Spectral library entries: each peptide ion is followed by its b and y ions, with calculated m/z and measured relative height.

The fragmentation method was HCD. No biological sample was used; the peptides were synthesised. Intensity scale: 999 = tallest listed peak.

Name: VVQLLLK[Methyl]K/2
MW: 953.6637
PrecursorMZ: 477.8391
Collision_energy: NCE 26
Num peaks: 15
147.113 130 y1
199.144 430 b2
289.223 80 y2
327.203 270 b3
378.771 529 y6 2+
402.307 130 y3
404.786 40 b7 2+
428.305 450 y7 2+
440.287 100 b4
515.392 260 y4
553.371 90 b5
628.476 480 y5
666.455 60 b6
756.534 999 y6
855.603 100 y7

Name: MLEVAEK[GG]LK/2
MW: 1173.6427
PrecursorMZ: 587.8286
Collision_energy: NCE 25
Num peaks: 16
147.113 110 y1
245.132 500 b2
260.197 50 y2
374.174 400 b3
465.766 90 y7 2+
473.243 160 b4
502.335 110 y3
522.308 160 y8 2+
544.280 40 b5
631.377 310 y4
702.414 609 y5
801.483 480 y6
915.460 50 b7
930.525 999 y7
1028.544 80 b8
1043.609 120 y8

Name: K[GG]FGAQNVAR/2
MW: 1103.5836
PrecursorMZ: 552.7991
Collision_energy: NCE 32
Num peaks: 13
175.119 50 y1
246.156 50 y2
345.224 20 y3
390.214 70 b2
447.235 30 b3
459.267 50 y4
518.272 20 b4
587.326 90 y5
646.331 10 b5
658.363 90 y6
715.385 999 y7
859.442 10 b7
862.453 380 y8

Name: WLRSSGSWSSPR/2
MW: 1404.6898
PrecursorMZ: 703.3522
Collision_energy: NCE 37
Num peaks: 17
175.119 550 y1
272.172 898 y2
300.171 87 b2
359.204 87 y3
446.236 87 y4
456.272 246 b3
553.771 116 y10 2+
610.313 130 y11 2+
632.315 72 y5
774.389 116 b7
776.369 217 y7
863.401 261 y8
950.433 999 y9
960.469 203 b8
1047.501 333 b9
1106.534 521 y10
1134.533 362 b10

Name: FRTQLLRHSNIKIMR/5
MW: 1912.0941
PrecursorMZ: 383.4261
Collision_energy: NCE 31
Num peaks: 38
152.592 20 b2 2+
175.119 639 y1
210.125 40 y3 2+
267.145 20 b4 2+
274.173 70 y4 2+
304.177 250 b2
306.159 639 y2
330.715 30 y5 2+
351.542 10 b8 3+
380.229 40 b6 2+
380.553 20 b9 3+
385.557 50 y9 3+
387.736 40 y6 2+
405.224 90 b3
418.567 50 b10 3+
419.243 999 y3
423.252 350 y10 3+
431.252 90 y7 2+
458.280 100 b7 2+
460.947 210 y11 3+
498.960 30 b12 3+
499.782 50 y8 2+
503.633 30 y12 3+
526.809 40 b8 2+
533.283 160 b4
537.315 20 y13 3+
547.338 460 y4
570.325 40 b9 2+
577.832 30 y9 2+
580.335 20 b14 3+
627.347 110 b10 2+
634.374 50 y10 2+
646.367 20 b5
660.423 80 y5
690.916 20 y11 2+
759.451 10 b6
774.465 30 y6
861.497 30 y7